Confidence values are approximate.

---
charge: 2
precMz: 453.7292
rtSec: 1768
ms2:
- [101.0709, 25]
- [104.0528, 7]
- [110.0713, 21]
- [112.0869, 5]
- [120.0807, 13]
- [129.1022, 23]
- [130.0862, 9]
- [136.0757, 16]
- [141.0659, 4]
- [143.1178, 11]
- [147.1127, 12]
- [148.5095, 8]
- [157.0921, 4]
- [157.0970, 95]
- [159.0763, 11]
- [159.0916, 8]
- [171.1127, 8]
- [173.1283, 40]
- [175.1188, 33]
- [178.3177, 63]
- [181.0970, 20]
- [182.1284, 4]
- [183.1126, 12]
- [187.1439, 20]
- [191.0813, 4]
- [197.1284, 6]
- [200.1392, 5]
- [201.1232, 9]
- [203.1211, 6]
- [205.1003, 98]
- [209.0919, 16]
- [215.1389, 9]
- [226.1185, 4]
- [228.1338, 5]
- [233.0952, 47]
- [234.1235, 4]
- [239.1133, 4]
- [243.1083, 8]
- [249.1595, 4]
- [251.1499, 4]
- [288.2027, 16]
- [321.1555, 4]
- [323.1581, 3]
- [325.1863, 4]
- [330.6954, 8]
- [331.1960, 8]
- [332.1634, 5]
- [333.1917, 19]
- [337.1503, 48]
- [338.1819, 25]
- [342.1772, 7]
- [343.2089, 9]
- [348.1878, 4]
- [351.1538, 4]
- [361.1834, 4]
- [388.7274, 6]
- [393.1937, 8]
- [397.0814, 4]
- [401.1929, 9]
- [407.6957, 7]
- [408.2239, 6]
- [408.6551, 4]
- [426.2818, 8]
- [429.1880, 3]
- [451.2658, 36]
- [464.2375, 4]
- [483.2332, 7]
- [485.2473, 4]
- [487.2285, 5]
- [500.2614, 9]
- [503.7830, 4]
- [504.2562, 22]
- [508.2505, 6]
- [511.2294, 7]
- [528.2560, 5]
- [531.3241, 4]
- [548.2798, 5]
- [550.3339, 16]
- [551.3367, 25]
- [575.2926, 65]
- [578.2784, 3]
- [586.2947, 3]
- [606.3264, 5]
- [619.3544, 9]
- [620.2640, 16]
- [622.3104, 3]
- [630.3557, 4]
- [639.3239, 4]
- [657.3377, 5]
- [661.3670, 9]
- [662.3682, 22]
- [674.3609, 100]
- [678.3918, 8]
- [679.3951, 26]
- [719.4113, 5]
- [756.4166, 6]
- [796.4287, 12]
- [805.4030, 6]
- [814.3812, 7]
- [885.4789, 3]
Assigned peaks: immonium M (104.0528), y1-H2O (129.1022), y1-NH3 (130.0862), y1 (147.1127), immonium W (159.0916), a2 (205.1003), internal-VAG (228.1338), b2 (233.0952), internal-AGN (243.1083), b3 (332.1634), y2 (333.1917), internal-VAGN (342.1772), internal-AGNW (429.1880), y4-NH3 (487.2285), y4 (504.2562), y5 (575.2926), y6-NH3 (657.3377), y6 (674.3609), y7 (805.4030)
Shortlist:
#1 TMVAGNWK: firm, 99%
Mods: none
Elemental formula: C40H63N11O11S
Precursor mass error: +1.0 ppm
Explained intensity: 32%
Bond coverage: 6 of 7
Order not shown by the fragments: G5-N6

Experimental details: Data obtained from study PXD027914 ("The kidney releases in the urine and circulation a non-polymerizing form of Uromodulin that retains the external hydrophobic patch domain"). Sample conditions: organism: Homo sapiens; method: Orbitrap Fusion Lumos, trypsin digest, EThcD. Enzyme: trypsin. The method of fragmentation was HCD.